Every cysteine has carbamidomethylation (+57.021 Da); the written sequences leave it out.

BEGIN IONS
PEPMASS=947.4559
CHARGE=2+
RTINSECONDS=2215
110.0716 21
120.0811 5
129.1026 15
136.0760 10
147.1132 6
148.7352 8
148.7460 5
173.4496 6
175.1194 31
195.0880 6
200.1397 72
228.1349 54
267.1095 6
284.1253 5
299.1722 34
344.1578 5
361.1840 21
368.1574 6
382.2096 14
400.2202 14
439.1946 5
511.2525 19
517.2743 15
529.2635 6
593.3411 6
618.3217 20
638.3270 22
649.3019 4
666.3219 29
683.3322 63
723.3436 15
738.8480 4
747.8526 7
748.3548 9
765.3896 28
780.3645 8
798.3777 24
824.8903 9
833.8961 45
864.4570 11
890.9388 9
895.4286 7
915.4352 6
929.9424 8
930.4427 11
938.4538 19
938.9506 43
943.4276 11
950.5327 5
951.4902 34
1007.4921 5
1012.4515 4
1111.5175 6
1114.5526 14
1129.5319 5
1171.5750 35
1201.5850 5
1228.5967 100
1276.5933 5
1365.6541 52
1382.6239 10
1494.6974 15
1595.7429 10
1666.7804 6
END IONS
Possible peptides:
1. NIATEHGGYSVFTGVGER	very high
Precursor mass error: -2.3 ppm; Bonds covered: 14 of 17; Observed mass: 1892.897 Da
Assignments:
  175.1194 y1+
  361.1840 y3+
  517.2743 y5+
  618.3217 y6+
  765.3896 y7+
  864.4570 y8+
  951.4902 y9+
  1114.5526 y10+
  1171.5750 y11+
  1228.5967 y12+
  1365.6541 y13+
  683.3322 y13++
  1494.6974 y14+
  747.8526 y14++
  1595.7429 y15+
  798.3777 y15++
  1666.7804 y16+
  833.8961 y16++
  228.1349 b2+
  299.1722 b3+
  400.2202 b4+
  529.2635 b5+
  666.3219 b6+
  723.3436 b7+
  780.3645 b8+
  943.4276 b9+
  1129.5319 b11+
  1276.5933 b12+
  344.1578 y3-NH3+
  738.8480 y14-H2O++
  824.8903 y16-H2O++
  382.2096 b4-H2O+
  511.2525 b5-H2O+
  1012.4515 b10-H2O+
  1111.5175 b11-H2O+
  200.1397 a2+
  638.3270 a6+
  915.4352 a9+
  938.4538 precursor-H2O++
  938.9506 precursor-NH3++
  195.0880 int(HG)
  267.1095 int(EH)
  368.1574 int(TEH)
  439.1946 int(ATEH)
  110.0716 imm H
  120.0811 imm F
  136.0760 imm Y
  748.3548 y14++ M+1

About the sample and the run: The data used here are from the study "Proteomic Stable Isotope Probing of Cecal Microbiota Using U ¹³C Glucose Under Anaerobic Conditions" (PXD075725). Sample details: organism: mouse cecal microbiota; treatment: 100% U-13C glucose labelling; medium: deoxygenated M9 medium with 0.3 g/L sodium thioglycolate; setting: anaerobic incubation. The proteins had been digested by trypsin. Instrument used: Orbitrap Fusion Lumos. Fragmentation used: HCD.